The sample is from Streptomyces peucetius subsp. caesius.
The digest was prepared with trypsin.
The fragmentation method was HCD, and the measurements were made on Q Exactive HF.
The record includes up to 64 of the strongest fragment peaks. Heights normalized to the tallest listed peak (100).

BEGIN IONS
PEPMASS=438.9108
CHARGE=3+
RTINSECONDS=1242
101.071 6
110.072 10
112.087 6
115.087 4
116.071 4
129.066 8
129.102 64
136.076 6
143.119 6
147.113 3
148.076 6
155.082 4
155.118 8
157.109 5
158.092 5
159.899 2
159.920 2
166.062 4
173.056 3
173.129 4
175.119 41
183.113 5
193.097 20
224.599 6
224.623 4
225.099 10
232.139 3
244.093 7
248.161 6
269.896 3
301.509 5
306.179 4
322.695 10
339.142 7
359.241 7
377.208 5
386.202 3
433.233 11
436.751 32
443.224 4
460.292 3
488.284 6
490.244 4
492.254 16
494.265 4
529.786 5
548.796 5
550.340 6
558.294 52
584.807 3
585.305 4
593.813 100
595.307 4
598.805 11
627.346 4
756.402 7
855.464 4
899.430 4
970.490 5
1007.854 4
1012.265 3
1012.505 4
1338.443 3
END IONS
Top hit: KAGADVEREALR
Assignment confidence: 0.99
Modified residues: none
Calculated monoisotopic mass: 1313.7052 Da
Bonds covered: 9 of 11
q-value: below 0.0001
Precursor neutral mass: 1313.711 Da
Labelled peaks:
  175.12 y1
  359.24 y3
  488.28 y4
  322.70 y5^2+
  436.75 y7^2+
  494.27 y8^2+
  529.79 y9^2+
  558.29 y10^2+
  593.81 y11^2+
  443.22 b5
  157.11 y1-18
  158.09 y1-17
  756.40 y6-17
  855.46 y7-17
  970.49 y8-17
  584.81 y11-18^2+
  585.31 y11-17^2+
  183.11 b2-17
  433.23 precursor-17^3+
  101.07 int. AG-28
  129.07 int. AG
  244.09 int. GAD
  112.09 imm R-17